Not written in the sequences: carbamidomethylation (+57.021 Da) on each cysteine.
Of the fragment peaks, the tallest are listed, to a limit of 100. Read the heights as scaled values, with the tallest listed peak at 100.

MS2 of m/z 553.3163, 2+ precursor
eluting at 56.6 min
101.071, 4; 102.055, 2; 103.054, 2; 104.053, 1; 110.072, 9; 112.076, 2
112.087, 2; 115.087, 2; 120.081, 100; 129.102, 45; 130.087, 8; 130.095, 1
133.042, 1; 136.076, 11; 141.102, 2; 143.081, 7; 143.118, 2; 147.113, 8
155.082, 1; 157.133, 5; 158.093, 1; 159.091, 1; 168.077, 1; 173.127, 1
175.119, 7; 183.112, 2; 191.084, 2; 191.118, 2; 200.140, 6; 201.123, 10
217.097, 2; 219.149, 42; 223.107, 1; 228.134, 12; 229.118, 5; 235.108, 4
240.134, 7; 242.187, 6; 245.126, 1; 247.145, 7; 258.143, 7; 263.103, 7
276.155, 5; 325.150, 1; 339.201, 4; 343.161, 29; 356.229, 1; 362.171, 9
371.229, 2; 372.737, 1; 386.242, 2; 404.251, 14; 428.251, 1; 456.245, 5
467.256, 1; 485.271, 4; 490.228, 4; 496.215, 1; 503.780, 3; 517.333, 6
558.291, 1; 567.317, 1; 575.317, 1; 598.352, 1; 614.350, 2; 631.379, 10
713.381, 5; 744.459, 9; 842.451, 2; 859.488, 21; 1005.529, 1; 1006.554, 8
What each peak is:
102.055,imm(E)
120.081,imm(F)
129.102,y1-H2O
130.087,y1-NH3
147.113,y1
200.140,int IN-CO
201.123,int DI-CO
219.149,a2
228.134,int IN
229.118,int DI
235.108,int FD-CO
242.187,int LK
247.145,b2
258.143,y2-H2O
263.103,int FD
276.155,y2
343.161,int DIN
356.229,int NLK
362.171,b3
371.229,int LKE
372.737,y6(2+)
386.242,y3-H2O
404.251,y3
456.245,int DINL
485.271,int NLKE
490.228,int FDIN
503.780,y8(2+)
517.333,y4
614.350,y5-NH3
631.379,y5
744.459,y6
842.451,y7-NH3
859.488,y7
1006.554,y8
Sequence: VFDINLKEK
Probability: 0.99
Competing matches: -
Modifications: none
Formula: C51H84N12O15
Monoisotopic mass: 1104.6179 Da
Error: +0.1 ppm
Intensity explained: 80%
Bonds covered: 8 of 8
Source protein: Myeloid cell nuclear differentiation antigen (MNDA, P41218)
Protein positions: 251-259
Measured neutral mass: 1104.618 Da

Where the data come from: Origin (species): Homo sapiens. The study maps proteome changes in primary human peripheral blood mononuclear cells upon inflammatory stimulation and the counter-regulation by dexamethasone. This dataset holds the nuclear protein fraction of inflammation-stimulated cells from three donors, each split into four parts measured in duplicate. Sample conditions: material: peripheral blood mononuclear cells; treatment: inflammatory stimulation; extract: nuclear proteins; method: Q Exactive LC-MS/MS. Digestion protease: trypsin. Ion dissociation was performed by HCD.